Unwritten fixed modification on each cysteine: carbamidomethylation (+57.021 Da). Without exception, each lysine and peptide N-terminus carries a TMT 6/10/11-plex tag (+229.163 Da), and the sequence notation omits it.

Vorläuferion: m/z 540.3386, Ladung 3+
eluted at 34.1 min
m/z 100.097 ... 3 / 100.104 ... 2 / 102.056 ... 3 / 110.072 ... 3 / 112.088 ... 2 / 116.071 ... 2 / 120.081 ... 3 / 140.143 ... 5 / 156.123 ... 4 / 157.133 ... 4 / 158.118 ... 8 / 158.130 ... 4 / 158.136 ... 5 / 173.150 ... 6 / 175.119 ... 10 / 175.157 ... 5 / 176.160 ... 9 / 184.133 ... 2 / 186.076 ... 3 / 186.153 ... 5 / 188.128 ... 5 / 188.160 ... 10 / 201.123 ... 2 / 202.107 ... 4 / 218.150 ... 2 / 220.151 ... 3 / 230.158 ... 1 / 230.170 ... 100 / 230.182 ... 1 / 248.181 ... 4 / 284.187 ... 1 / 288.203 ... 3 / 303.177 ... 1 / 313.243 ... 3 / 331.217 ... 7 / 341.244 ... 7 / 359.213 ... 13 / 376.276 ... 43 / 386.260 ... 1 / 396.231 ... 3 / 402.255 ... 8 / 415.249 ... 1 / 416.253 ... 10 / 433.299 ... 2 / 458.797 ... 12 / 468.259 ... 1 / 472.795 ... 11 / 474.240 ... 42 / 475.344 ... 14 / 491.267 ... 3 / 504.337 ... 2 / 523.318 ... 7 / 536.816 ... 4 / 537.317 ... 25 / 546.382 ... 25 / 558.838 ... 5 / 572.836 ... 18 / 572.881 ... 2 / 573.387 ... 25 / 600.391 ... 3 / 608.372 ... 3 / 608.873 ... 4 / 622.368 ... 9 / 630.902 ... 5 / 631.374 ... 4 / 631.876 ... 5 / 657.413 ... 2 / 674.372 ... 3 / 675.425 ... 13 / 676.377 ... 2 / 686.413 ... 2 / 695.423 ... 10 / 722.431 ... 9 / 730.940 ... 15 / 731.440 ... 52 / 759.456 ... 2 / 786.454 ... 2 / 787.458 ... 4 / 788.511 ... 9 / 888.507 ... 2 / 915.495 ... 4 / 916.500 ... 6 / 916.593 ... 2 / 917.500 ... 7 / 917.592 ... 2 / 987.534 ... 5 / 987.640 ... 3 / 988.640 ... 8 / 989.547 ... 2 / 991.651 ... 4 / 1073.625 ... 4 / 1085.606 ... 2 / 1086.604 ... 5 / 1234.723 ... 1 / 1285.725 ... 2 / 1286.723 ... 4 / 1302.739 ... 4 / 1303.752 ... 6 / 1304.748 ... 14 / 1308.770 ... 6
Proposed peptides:
1. EDKLEAVK 0.99
Modified residues: only the fixed ones
Calculated mass: 1617.9910 Da
Precursor error: +1.8 ppm
Share of listed intensity explained: 50%
Bonds covered: 7 of 7
Assignments: 102.056: Imm-E, 230.170: cleaved tag, 331.217: a1, 359.213: b1, 376.276: y1, 416.253: b3^2, 472.795: b4^2, 474.240: b2, 475.344: y2, 537.317: b5^2, 546.382: y3, 572.836: b6^2, 573.387: y6^2, 600.391: internal KLE, 622.368: b7^2, 630.902: y7^2, 657.413: y4-H2O, 675.425: y4, 788.511: y5, 1073.625: b5

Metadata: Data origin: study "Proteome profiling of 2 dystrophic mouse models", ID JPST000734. The sample originates from Mus musculus. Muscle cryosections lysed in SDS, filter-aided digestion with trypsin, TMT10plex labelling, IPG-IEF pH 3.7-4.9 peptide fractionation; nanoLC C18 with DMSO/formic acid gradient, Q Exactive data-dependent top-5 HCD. Recorded for this sample: strain: C57BL/6 background; material: tibialis anterior muscle; health: mixed: healthy and Duchenne muscular dystrophy models; time: 16 weeks of age; multiplexed genotypes: wild type, mdx, mdx52 (3 mice each); fraction: IEF fraction 59. Digested with trypsin. The instrument in this experiment was Q Exactive; ions were fragmented by HCD.